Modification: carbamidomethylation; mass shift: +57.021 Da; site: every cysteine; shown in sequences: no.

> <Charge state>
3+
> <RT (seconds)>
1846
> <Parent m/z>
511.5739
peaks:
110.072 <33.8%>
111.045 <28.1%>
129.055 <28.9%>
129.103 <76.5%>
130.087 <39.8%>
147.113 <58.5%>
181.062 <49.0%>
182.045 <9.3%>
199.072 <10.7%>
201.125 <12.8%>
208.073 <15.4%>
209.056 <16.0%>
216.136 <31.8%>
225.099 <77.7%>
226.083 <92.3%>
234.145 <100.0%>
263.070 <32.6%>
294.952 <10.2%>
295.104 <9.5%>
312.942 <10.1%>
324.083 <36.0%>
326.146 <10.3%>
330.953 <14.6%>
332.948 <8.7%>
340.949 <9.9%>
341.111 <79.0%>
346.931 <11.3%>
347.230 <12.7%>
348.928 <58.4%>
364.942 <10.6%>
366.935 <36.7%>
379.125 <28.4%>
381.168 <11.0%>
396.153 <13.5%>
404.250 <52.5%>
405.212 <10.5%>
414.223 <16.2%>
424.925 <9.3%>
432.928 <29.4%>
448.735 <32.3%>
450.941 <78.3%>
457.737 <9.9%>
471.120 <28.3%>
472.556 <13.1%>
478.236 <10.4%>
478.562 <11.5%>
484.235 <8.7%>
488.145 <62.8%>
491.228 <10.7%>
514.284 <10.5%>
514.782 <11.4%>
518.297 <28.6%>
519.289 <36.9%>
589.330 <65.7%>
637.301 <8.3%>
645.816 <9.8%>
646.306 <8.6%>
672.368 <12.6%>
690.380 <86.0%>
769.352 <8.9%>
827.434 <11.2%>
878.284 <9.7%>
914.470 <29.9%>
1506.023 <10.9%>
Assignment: ENDM(+15.99)LSHTANGLSK
Certainty: high
Mods: oxidation on M4
Precursor neutral mass: 1531.700 Da
Peak identities: 110.07 immonium H, 129.10 y1-H2O, 130.09 y1-NH3, 147.11 y1, 201.13 int LS, 216.14 y2-H2O, 225.10 int SH, 226.08 b2-H2O, 234.15 y2, 263.07 int DM(+15.99), 326.15 int SHT, 341.11 b3-H2O, 347.23 y3, 404.25 y4, 405.21 y8-H2O++, 414.22 y8++, 448.74 y9-H2O++, 457.74 y9++, 488.15 b4-H2O, 514.28 y10++, 514.78 y10++ iso1, 518.30 y5, 589.33 y6, 672.37 y7-H2O, 690.38 y7, 827.43 y8, 914.47 y9

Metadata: The origin of the sample is Homo sapiens. Enzyme: trypsin. For these spectra the fragmentation method was HCD.